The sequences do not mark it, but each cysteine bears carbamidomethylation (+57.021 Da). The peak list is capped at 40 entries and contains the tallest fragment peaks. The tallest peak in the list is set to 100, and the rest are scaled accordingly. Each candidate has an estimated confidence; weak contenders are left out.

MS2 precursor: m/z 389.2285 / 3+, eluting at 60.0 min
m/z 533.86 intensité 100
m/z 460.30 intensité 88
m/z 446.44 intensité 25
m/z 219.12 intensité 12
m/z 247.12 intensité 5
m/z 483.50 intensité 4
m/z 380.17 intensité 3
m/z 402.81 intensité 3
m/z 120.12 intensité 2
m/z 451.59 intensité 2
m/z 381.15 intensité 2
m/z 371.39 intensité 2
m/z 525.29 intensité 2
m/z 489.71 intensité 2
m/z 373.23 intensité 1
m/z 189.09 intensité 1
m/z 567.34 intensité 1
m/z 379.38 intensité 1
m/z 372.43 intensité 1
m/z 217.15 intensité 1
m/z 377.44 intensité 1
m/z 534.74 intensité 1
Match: VFDR[+10.0083]EQLLK[+8.0142]
How sure: confident, 99%
PTMs: a heavy SILAC label on R4 and a heavy SILAC label on K9
Chemical formula: C40[13C]12H86N8[15N]6O15
Matched intensity: 80%
Bonds covered: 3 of 8
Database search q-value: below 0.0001
Precursor neutral mass: 1164.664 Da
Fragment annotation: 120.12 (F immonium), 219.12 (a2), 247.12 (b2), 402.81 (y6(2+)), 460.30 (y7(2+)), 533.86 (y8(2+))

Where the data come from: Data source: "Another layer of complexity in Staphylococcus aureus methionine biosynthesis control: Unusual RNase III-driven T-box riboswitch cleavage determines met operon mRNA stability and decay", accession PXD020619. Sample: Staphylococcus aureus subsp. aureus str. Newman. Digestion was done with trypsin. Precursors were fragmented using CID. Expect fragment mass errors of up to 0.5 m/z.